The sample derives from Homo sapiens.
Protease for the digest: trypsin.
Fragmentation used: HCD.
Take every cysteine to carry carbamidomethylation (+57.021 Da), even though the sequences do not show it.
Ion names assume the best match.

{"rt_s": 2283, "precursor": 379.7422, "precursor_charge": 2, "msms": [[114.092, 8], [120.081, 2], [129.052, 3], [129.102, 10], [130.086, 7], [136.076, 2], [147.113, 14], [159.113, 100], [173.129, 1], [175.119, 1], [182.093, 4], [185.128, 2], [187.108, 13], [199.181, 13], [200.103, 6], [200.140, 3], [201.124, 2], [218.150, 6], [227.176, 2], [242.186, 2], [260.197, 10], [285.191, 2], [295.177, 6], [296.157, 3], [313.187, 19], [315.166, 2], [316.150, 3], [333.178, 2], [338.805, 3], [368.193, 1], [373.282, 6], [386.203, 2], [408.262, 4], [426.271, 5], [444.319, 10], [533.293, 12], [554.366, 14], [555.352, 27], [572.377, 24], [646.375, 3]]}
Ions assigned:
- y1 +K, 147.11
- y2 +I, 260.20
- y3 +L, 373.28
- y4 +A, 444.32
- y5 +Q, 572.38
- b2 +SV, 187.11
- b3 +Q, 315.17
- b4 +A, 386.20
- y1-H2O, 129.10
- y1-NH3, 130.09
- y2-H2O, 242.19
- y5-NH3, 555.35
- b4-H2O, 368.19
- a2, 159.11
- internal AL, 185.13
- internal LI-CO, 199.18
- internal QA, 200.10
- internal LI, 227.18
- internal QAL, 313.19
- internal QALI, 426.27
Best candidate: SVQALIK (confidence 99%)
PTMs: none; Calculated mass: 757.4698 Da; Precursor mass error: +0.1 ppm; Species: Homo sapiens; Residues whose order the peaks leave open: S1-V2